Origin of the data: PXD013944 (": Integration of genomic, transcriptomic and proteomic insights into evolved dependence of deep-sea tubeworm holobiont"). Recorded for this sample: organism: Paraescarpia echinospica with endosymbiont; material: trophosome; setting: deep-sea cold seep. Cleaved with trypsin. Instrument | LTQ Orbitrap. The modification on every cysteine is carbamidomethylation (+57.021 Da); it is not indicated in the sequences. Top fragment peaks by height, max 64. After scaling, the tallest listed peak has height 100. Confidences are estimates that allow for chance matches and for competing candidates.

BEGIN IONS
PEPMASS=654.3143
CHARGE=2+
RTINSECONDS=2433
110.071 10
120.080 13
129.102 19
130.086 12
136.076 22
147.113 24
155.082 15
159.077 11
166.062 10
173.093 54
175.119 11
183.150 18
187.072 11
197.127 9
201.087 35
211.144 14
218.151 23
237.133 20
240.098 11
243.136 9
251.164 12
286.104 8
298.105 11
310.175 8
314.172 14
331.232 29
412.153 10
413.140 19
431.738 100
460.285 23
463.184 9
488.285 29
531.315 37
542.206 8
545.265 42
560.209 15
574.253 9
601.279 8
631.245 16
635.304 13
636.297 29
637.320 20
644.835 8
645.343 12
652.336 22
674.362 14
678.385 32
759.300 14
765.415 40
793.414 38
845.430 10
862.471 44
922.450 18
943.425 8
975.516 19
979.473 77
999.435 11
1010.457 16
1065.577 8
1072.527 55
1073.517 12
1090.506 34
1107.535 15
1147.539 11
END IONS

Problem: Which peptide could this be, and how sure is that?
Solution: AEQGEDFAELAK [0.99]

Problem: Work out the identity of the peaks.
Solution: 120.08 F immonium, 129.10 y1-H2O, 130.09 y1-NH3, 147.11 y1, 173.09 a2, 201.09 b2, 218.15 y2, 314.17 int AEL, 331.23 y3, 460.29 y4, 463.18 int EDFA, 531.32 y5, 545.27 y10-H2O 2+, 678.39 y6, 759.30 b7-H2O, 793.41 y7, 922.45 y8, 979.47 y9, 1090.51 y10-NH3, 1107.54 y10

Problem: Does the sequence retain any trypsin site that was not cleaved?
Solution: No site was missed.

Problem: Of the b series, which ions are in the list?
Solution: b2.